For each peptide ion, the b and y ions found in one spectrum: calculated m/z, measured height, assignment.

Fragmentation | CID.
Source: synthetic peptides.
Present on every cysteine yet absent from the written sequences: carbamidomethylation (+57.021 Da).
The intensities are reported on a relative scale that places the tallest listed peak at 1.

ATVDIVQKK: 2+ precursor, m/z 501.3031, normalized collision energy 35
- 147.1128|0.027 [y(1)]
- 173.0921|0.124 [b(2)]
- 272.1605|0.010 [b(3)]
- 275.2078|0.105 [y(2)]
- 308.2130|0.064 [y(5)++]
- 365.7265|0.087 [y(6)++]
- 387.1874|0.205 [b(4)]
- 403.2664|0.114 [y(3)]
- 415.2607|1.000 [y(7)++]
- 428.2504|0.018 [b(8)++]
- 465.7846|0.406 [y(8)++]
- 500.2715|0.001 [b(5)]
- 502.3347|0.022 [y(4)]
- 599.3399|0.045 [b(6)]
- 615.4188|0.427 [y(5)]
- 727.3985|0.029 [b(7)]
- 730.4457|0.740 [y(6)]
- 829.5142|0.397 [y(7)]
- 855.4935|0.032 [b(8)]
- 930.5618|0.011 [y(8)]

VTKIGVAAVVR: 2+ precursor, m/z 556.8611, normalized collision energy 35
- 175.1190|0.021 [y(1)]
- 201.1234|0.017 [b(2)]
- 250.1656|0.003 [b(5)++]
- 258.1686|0.005 [y(5)++]
- 274.1874|0.026 [y(2)]
- 329.2183|0.135 [b(3)]
- 335.2183|0.012 [b(7)++]
- 336.2136|0.002 [y(7)++]
- 373.2558|0.033 [y(3)]
- 420.2711|0.005 [b(9)++]
- 442.3024|0.407 [b(4)]
- 444.2929|0.110 [y(4)]
- 456.8031|0.661 [y(9)++]
- 499.3239|0.068 [b(5)]
- 507.3269|0.148 [y(10)++]
- 515.3300|0.201 [y(5)]
- 598.3923|0.100 [b(6)]
- 614.3984|0.111 [y(6)]
- 669.4294|0.056 [b(7)]
- 671.4199|1.000 [y(7)]
- 740.4665|0.024 [b(8)]
- 784.5040|0.616 [y(8)]
- 839.5349|0.025 [b(9)]
- 912.5989|0.071 [y(9)]
- 938.6033|0.028 [b(10)]
- 1013.6466|0.004 [y(10)]

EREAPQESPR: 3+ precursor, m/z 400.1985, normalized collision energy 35
- 136.5895|0.017 [y(2)++]
- 175.1190|0.066 [y(1)]
- 180.1055|0.011 [y(3)++]
- 208.1004|0.007 [b(3)++]
- 272.1717|0.123 [y(2)]
- 286.1510|0.024 [b(2)]
- 292.1454|0.237 [b(5)++]
- 356.1747|0.933 [b(6)++]
- 357.1825|0.575 [y(6)++]
- 359.2037|0.512 [y(3)]
- 392.7010|0.061 [y(7)++]
- 415.1936|0.025 [b(3)]
- 420.6960|0.392 [b(7)++]
- 457.2223|0.028 [y(8)++]
- 464.2120|0.120 [b(8)++]
- 486.2307|0.367 [b(4)]
- 488.2463|1.000 [y(4)]
- 512.7383|0.032 [b(9)++]
- 535.2729|0.052 [y(9)++]
- 583.2834|0.047 [b(5)]
- 616.3049|0.089 [y(5)]
- 711.3420|0.058 [b(6)]
- 713.3577|0.008 [y(6)]
- 840.3846|0.002 [b(7)]
- 913.4374|0.001 [y(8)]
- 927.4166|0.002 [b(8)]